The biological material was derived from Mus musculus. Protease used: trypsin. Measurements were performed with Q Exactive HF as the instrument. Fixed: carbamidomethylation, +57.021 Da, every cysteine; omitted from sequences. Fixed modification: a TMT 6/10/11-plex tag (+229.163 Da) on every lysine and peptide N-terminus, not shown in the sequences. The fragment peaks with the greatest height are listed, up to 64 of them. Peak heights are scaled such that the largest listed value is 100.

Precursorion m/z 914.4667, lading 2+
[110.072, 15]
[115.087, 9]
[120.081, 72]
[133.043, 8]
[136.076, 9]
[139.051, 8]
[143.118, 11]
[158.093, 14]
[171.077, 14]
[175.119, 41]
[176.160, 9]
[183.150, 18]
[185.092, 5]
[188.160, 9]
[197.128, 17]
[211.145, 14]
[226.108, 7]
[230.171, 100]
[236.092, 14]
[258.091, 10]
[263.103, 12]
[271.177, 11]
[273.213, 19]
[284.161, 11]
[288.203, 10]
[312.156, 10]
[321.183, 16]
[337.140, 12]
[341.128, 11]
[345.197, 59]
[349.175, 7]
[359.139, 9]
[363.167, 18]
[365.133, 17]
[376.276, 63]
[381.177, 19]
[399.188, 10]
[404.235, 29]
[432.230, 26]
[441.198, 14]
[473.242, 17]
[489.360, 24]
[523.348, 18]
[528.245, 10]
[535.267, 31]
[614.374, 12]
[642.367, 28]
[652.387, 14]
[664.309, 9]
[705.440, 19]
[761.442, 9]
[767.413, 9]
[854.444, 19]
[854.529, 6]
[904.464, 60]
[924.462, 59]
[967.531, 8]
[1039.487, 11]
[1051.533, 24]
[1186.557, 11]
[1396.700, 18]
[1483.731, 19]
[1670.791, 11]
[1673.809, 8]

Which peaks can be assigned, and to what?
y1 at 175.119; y2 at 288.203; y4 at 535.267; y5 at 664.309; y7 at 924.462; y8 at 1039.487; y9 at 1186.557; y11 at 1396.700; y12 at 1483.731; b1 at 345.197; b2 at 432.230; b4 at 642.367; b6 at 904.464; b7 at 1051.533; y1-NH3 at 158.093; y2-NH3 at 271.177; a2 at 404.235; a4 at 614.374; int PL-CO at 183.150; int SP at 185.092; int PL at 211.145; int FD at 263.103; int PLFD at 473.242; imm. F at 120.081; imm. C(cam) at 133.043; cleaved tag at 230.171

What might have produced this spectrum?
DSPLFDFIESCLR
ID confidence: firm, 99%
Competing matches: none

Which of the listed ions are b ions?
b1, b2, b4, b6 and b7.

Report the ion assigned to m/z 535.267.
The ion y4 accounts for m/z 535.267: the last 4 residues (SCLR), charge 1+.

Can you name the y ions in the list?
y1, y2, y4, y5, y7, y8, y9, y11 and y12.